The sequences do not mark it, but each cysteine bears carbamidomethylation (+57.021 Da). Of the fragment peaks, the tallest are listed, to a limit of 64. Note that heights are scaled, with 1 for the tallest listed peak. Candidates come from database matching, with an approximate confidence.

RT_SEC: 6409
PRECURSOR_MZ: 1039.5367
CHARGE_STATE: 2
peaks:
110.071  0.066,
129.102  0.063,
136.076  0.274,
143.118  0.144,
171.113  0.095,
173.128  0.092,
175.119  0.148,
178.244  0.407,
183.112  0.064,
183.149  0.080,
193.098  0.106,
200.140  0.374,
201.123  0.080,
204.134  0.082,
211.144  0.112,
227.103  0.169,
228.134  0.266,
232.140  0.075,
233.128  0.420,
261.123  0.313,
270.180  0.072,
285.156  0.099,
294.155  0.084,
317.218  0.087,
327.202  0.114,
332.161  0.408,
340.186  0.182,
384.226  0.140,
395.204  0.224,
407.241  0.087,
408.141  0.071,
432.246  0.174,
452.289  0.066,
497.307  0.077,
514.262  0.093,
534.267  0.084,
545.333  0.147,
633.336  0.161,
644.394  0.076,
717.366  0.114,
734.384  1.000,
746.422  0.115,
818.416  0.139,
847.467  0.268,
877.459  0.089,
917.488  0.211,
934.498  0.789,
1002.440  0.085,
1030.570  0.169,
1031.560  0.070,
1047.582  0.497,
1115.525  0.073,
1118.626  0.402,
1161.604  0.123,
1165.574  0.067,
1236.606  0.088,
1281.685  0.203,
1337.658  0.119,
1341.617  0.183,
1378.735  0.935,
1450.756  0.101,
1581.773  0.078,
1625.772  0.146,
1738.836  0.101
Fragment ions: 204.134 is y2; 317.218 is y3; 432.246 is y4; 545.333 is y5; 644.394 is y6; 1165.574 is y10; 1236.606 is y11; 1337.658 is y12; 1450.756 is y13; 1581.773 is y14; 228.134 is b2; 327.202 is b3; 384.226 is b4; 497.307 is b5; 129.102 is y1-H2O; 717.366 is y13-NH3 2+; 200.140 is a2; 136.076 is imm(Y)
Rank 1: NLVGLMLTANDYEVIDLGK - very likely, 90%
Modified residues: none
Formula: C92H152N22O30S
Monoisotopic mass: 2077.0765 Da
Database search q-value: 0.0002
Protein: Cobalamin B12-binding protein (Moth_1447, Q2RII2)
Residues: 437-455
Neutral mass: 2077.059 Da

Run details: Sample source (organism): Moorella thermoacetica ATCC 39073. Recorded for this sample: strain: ATCC 39073. Protease for the digest: trypsin. The instrument was Orbitrap Fusion Lumos, and the fragmentation method was HCD.